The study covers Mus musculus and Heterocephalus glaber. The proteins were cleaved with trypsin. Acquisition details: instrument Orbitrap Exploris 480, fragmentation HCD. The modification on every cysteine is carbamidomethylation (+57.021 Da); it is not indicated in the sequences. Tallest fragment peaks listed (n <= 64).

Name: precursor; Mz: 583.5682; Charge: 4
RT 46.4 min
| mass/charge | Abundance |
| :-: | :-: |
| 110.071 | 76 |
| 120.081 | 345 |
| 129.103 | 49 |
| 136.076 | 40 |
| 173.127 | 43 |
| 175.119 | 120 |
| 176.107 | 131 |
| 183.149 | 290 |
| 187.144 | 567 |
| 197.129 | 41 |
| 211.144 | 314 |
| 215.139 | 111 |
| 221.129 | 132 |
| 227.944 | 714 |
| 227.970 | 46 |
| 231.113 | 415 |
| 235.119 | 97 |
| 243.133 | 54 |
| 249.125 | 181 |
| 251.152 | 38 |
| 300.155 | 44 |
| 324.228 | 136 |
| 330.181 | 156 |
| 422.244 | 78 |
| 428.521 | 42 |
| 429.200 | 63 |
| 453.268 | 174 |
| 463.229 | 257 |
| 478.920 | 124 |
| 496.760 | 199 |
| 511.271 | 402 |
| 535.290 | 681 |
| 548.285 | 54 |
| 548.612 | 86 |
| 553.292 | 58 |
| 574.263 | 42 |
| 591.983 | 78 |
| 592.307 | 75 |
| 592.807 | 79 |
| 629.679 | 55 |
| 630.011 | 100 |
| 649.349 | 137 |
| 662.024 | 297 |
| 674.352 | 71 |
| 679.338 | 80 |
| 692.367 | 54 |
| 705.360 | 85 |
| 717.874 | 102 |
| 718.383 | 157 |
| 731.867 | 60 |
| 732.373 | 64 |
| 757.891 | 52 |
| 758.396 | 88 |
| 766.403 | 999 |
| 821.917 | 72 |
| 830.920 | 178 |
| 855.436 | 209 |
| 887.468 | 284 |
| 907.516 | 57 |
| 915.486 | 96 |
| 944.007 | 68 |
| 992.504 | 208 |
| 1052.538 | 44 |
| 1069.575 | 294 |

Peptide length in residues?
Peptide length = 20 residues.

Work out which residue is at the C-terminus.
R, arginine.

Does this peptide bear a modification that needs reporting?
No, none to report.

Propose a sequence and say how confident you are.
{"FTVPLLEPHLDPEAAEQIRR": 0.99}

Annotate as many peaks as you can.
* 766.403 = y13^2
* 535.290 = y9^2
* 231.113 = b2-H2O
* 511.271 = y13^3
* 120.081 = Imm-F
* 211.144 = int PL
* 662.024 = y17^3
* 1069.575 = y9
* 183.149 = int PL-CO
* 887.468 = y15^2
* 463.229 = int PHLD
* 992.504 = b18-NH3^2
* 249.125 = b2
* 830.920 = y14^2
* 453.268 = int PLLE
* 330.181 = b3-H2O
* 649.349 = y11^2
* 324.228 = int PLL
* 221.129 = a2
* 478.920 = y12^3
* 175.119 = y1
* 215.139 = int LE-CO
* 717.874 = y12^2
* 630.011 = y16^3 M+1
* 235.119 = int PH
* 758.396 = y13-NH3^2 M+1
* 592.807 = y10^2
* 591.983 = y15^3
* 422.244 = y7^2
* 110.071 = Imm-H
* 821.917 = y14-H2O^2
* 944.007 = y16^2
* 629.679 = y16^3
* 243.133 = int LE
* 757.891 = y13-NH3^2
* 1052.538 = y9-NH3
* 197.129 = int VP
* 251.152 = int HL

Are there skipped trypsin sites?
Count: 1. Location: after R19.

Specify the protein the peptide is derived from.
Protein phosphatase 1 regulatory subunit 1A (Ppp1r1a, Q9ERT9, Mus musculus), residues 12 to 31; the same sequence is also encoded elsewhere (other genes: 1).

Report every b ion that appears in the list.
b2.

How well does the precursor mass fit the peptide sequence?
Against the calculated m/z of 583.5668, the error is +2.3 ppm.